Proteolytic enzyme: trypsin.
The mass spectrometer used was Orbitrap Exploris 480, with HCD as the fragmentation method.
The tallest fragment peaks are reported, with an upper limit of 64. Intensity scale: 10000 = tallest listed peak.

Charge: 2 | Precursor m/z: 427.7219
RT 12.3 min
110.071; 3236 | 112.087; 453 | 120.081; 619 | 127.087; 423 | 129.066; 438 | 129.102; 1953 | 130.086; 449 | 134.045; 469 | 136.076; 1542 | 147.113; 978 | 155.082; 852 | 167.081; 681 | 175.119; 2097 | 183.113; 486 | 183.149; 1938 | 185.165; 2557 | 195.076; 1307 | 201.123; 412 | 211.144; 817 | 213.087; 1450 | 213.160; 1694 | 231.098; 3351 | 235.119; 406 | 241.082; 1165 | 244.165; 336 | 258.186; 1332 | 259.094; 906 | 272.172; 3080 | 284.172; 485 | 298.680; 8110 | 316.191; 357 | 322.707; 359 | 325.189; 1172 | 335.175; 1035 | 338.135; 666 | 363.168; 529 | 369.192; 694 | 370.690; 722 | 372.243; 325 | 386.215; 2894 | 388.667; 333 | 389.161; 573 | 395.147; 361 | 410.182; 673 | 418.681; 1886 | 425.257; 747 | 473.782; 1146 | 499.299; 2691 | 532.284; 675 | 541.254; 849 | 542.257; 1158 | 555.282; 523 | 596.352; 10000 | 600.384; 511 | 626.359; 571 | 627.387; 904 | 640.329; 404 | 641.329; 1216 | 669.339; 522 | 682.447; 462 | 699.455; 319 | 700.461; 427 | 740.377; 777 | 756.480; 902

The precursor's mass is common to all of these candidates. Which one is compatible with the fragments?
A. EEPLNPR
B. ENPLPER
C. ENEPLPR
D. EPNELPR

A. Matches (b and y ions) = 7 for A, 1 for B, 2 for C and 2 for D.

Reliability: high
Ion assignments:
R-NH3 immonium 112.087
y1 175.119
internal PL-CO 183.149
internal PL 211.144
a2 231.098
b2-H2O 241.082
b2 259.094
y2 272.172
y5²⁺ 298.680
internal PLN 325.189
b3-H2O 338.135
y3-NH3 369.192
y3 386.215
y4 499.299
y5 596.352